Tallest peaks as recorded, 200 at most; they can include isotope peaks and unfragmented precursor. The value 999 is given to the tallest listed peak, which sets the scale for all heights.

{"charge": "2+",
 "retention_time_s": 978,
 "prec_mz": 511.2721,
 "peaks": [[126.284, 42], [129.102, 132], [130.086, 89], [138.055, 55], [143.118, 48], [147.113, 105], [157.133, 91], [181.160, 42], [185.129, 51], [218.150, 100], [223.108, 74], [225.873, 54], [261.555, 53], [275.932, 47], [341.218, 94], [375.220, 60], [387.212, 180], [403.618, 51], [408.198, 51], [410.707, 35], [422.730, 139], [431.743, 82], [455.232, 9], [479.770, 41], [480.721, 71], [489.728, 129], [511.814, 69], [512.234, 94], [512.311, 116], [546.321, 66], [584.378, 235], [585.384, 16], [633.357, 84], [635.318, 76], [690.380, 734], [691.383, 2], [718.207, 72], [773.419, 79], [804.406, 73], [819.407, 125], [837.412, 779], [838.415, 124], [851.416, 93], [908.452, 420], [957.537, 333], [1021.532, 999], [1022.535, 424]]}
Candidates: {"IAM[Oxidation]GSGTAVAK": 0.99}
Mods: oxidation on M3; Calculated mass: 1020.5274 Da; Precursor error: +2.2 ppm; Precursor neutral mass: 1020.530 Da
Marked peaks:
m/z 129.102: y1-H2O
m/z 130.086: y1-NH3
m/z 147.113: y1
m/z 157.133: a2
m/z 185.129: b2
m/z 218.150: y2
m/z 546.321: y6
m/z 633.357: y7
m/z 690.380: y8
m/z 691.383: y8 13C
m/z 773.419: y9-CH4SO
m/z 819.407: y9-H2O
m/z 837.412: y9
m/z 838.415: y9 13C
m/z 908.452: y10
m/z 1021.532: parent
m/z 1022.535: parent 13C

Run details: Sample source (organism): Homo sapiens. Conditions of this sample: material: primary tumor tissue (colon); clinical group: gastrointestinal stromal tumor; extract: HLA class I peptides (W6/32 immunoprecipitation). No enzymatic digestion preceded the measurement of these peptides. What were the spectra measured on? Orbitrap Ascend.